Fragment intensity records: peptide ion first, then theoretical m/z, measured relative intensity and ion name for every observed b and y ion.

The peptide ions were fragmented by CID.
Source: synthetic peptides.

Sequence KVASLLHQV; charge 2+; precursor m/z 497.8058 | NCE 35
767.441: 999 [y_7]
749.467: 884 [b_7]
866.509: 651 [y_8]
228.171: 404 [b_2]
384.224: 384 [y_7^2]
383.204: 282 [y_3]
612.408: 274 [b_6]
696.404: 266 [y_6]
246.145: 140 [y_2]
609.372: 99 [y_5]
299.208: 60 [b_3]
348.706: 35 [y_6^2]
499.324: 33 [b_5]
386.240: 28 [b_4]
877.525: 17 [b_8]
375.237: 11 [b_7^2]
248.648: 9 [y_4^2]
496.288: 5 [y_4]
250.166: 3 [b_5^2]
193.624: 2 [b_4^2]
305.190: 1 [y_5^2]
306.708: 1 [b_6^2]

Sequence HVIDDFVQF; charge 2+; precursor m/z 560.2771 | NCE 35
413.708: 999 [b_7^2]
826.409: 559 [b_7]
727.341: 402 [b_6]
477.738: 376 [b_8^2]
954.468: 308 [b_8]
294.145: 232 [y_2]
166.086: 50 [y_1]
393.213: 33 [y_3]
580.273: 25 [b_5]
364.174: 23 [b_6^2]
540.282: 13 [y_4]
350.219: 11 [b_3]
465.246: 9 [b_4]
770.336: 5 [y_6]
237.135: 5 [b_2]
655.309: 3 [y_5]
883.420: 2 [y_7]
233.126: 1 [b_4^2]
982.488: 1 [y_8]

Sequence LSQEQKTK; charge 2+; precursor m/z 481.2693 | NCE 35
424.727: 999 [y_7^2]
633.357: 590 [y_5]
381.211: 569 [y_6^2]
504.314: 500 [y_4]
761.415: 496 [y_6]
815.426: 306 [b_7]
848.447: 155 [y_7]
714.378: 125 [b_6]
458.225: 121 [b_4]
147.113: 98 [y_1]
201.123: 97 [b_2]
248.160: 95 [y_2]
376.255: 45 [y_3]
357.693: 39 [b_6^2]
586.283: 29 [b_5]
329.182: 25 [b_3]

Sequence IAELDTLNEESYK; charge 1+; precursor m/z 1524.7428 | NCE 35
983.468: 999 [y_8]
769.336: 391 [y_6]
1211.579: 366 [y_10]
1340.622: 221 [y_11]
1098.495: 214 [y_9]
882.420: 182 [y_7]
999.499: 152 [b_9]
655.293: 120 [y_5]
1128.542: 97 [b_10]
643.330: 89 [b_6]
756.414: 86 [b_7]
1411.659: 70 [y_12]
526.251: 59 [y_4]
870.457: 52 [b_8]
1378.637: 51 [b_12]
1215.574: 40 [b_11]
542.282: 27 [b_5]
427.255: 6 [b_4]

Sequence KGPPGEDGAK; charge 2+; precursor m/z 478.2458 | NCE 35
827.389: 999 [y_9]
681.320: 494 [b_7]
385.688: 420 [y_8^2]
275.171: 296 [y_3]
673.315: 283 [y_7]
809.379: 280 [b_9]
566.293: 194 [b_6]
576.262: 179 [y_6]
770.368: 168 [y_8]
380.229: 165 [b_4]
390.198: 128 [y_4]
147.113: 63 [y_1]
218.150: 44 [y_2]

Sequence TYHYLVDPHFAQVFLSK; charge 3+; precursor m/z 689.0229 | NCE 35
587.324: 999 [y_10^2]
892.420: 680 [b_7]
939.530: 91 [y_8]
538.798: 42 [y_9^2]
777.393: 31 [b_6]
792.461: 29 [y_7]
678.325: 26 [b_5]
900.975: 24 [y_15^2]
402.177: 20 [b_3]
750.914: 19 [y_13^2]
565.241: 19 [b_4]
721.424: 8 [y_6]
494.297: 8 [y_4]
637.304: 7 [b_10^2]
644.838: 7 [y_11^2]
563.769: 7 [b_9^2]
916.462: 5 [b_15^2]
859.920: 5 [b_14^2]
593.366: 5 [y_5]
672.822: 4 [b_11^2]
347.229: 4 [y_3]
234.145: 4 [y_2]
786.386: 3 [b_13^2]
1173.641: 3 [y_10]
495.240: 3 [b_8^2]
736.852: 3 [b_12^2]
989.473: 2 [b_8]
1076.589: 2 [y_9]
959.978: 2 [b_16^2]
694.372: 1 [y_12^2]
265.118: 1 [b_2]
339.666: 1 [b_5^2]
1288.668: 1 [y_11]
389.200: 1 [b_6^2]
1126.532: 1 [b_9]
361.216: 1 [y_6^2]
1387.737: 1 [y_12]
247.652: 1 [y_4^2]
982.507: 1 [y_16^2]
1500.821: 1 [y_13]
297.186: 1 [y_5^2]
1571.764: 1 [b_13]

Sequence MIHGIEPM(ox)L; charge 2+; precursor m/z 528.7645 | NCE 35
463.217: 999 [b_8^2]
463.244: 999 [y_8^2]
681.339: 716 [b_6]
376.190: 686 [y_3]
552.296: 171 [b_5]
505.233: 113 [y_4]
925.427: 78 [b_8]
925.481: 78 [y_8]
245.132: 76 [b_2]
389.699: 72 [b_7^2]
279.137: 48 [y_2]
812.397: 41 [y_7]
406.702: 38 [y_7^2]
382.191: 32 [b_3]
439.212: 27 [b_4]
778.392: 24 [b_7]
675.338: 10 [y_6]
341.173: 8 [b_6^2]
618.317: 2 [y_5]
220.110: 1 [b_4^2]

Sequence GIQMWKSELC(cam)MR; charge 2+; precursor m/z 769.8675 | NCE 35
795.349: 999 [y_6]
923.444: 750 [y_7]
1109.523: 468 [y_8]
579.274: 266 [y_4]
616.291: 226 [b_5]
1240.563: 212 [y_9]
299.171: 209 [b_3]
708.317: 197 [y_5]
466.190: 165 [y_3]
620.785: 161 [y_9^2]
741.357: 108 [y_11^2]
430.212: 102 [b_4]
1073.545: 74 [b_9]
960.461: 70 [b_8]
555.265: 65 [y_8^2]
617.291: 64 [b_10^2]
831.418: 54 [b_7]
1364.616: 52 [b_11]
462.225: 51 [y_7^2]
744.386: 39 [b_6]
1368.622: 26 [y_10]
306.159: 23 [y_2]
398.178: 22 [y_6^2]
1233.575: 21 [b_10]
416.213: 14 [b_7^2]
537.276: 7 [b_9^2]

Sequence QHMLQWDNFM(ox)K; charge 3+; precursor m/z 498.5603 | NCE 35
856.366: 999 [y_6]
670.286: 870 [y_5]
319.658: 850 [b_5^2]
470.211: 797 [b_7^2]
428.687: 681 [y_6^2]
555.260: 599 [y_4]
638.308: 560 [b_5]
674.284: 523 [b_10^2]
412.697: 330 [b_6^2]
510.249: 279 [b_4]
527.232: 181 [b_8^2]
441.217: 177 [y_3]
335.647: 123 [y_5^2]
397.165: 100 [b_3]
294.148: 74 [y_2]
255.628: 71 [b_4^2]
600.766: 62 [b_9^2]
824.387: 55 [b_6]
147.113: 51 [y_1]
614.778: 47 [y_9^2]
278.133: 44 [y_4^2]
266.125: 39 [b_2]
549.258: 38 [y_8^2]
199.086: 22 [b_3^2]
683.308: 21 [y_10^2]
939.414: 11 [b_7]
221.112: 11 [y_3^2]
984.424: 8 [y_7]
1200.526: 3 [b_9]
1053.457: 1 [b_8]